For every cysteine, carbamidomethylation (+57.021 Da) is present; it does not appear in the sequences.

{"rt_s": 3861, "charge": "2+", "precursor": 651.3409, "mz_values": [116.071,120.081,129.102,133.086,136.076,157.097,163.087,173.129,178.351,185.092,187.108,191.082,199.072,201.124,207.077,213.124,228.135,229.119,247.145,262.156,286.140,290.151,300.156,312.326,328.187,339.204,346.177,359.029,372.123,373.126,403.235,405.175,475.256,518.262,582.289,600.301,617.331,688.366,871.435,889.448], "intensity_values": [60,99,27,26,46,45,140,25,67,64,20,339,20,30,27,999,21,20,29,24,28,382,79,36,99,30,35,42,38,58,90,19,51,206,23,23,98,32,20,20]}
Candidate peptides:
1. (+43.01)-FVIDVANSLSPP | probable, 90%
Modifications: carbamylation on the N-terminus
Calculated mass: 1300.6663 Da
Precursor error: +0.7 ppm
Matched intensity: 82%
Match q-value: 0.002
Order taken from the database: N7-S8
What each peak is: 116.071 is y1 | 213.124 is y2 | 300.156 is y3 | 191.082 is b1 | 290.151 is b2 | 403.235 is b3 | 518.262 is b4 | 617.331 is b5 | 688.366 is b6 | 889.448 is b8 | 871.435 is b8-H2O | 163.087 is a1 | 262.156 is a2 | 157.097 is int(SP-CO) | 173.129 is int(SL-CO) | 185.092 is int(SP) | 201.124 is int(SL) | 229.119 is int(ID) | 286.140 is int(DVA) | 328.187 is int(VID) | 120.081 is F immonium

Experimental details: Sample species: Arabidopsis thaliana. Conditions of this sample: material: whole seedlings; time: 11 days old. Peptides were produced with trypsin as the protease. The mass spectrometer used was Orbitrap Fusion Lumos, with HCD as the fragmentation method.